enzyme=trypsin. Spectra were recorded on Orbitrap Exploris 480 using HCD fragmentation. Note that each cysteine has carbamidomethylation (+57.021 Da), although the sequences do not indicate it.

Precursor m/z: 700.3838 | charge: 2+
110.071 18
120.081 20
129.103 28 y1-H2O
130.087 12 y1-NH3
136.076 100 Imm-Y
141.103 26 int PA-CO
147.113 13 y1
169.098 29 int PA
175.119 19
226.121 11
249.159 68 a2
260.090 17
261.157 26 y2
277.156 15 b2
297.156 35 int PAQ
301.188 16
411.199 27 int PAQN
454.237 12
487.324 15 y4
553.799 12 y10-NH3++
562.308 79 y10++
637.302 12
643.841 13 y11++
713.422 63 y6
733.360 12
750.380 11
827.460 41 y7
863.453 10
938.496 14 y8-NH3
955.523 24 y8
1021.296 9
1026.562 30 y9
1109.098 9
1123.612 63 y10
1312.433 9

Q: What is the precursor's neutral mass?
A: The m/z less the proton mass (1.00728), all multiplied by 2, is 1398.753 Da.

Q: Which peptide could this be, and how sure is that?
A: IYPAQNPELLNK [0.99]

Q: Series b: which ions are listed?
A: b2.

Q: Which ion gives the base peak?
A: The signal at m/z 136.076 is annotated Imm-Y: the immonium ion of tyrosine.

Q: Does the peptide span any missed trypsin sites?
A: No.

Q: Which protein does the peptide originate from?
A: NAD(P) transhydrogenase, mitochondrial (NNT, Q13423), residues 155 to 166.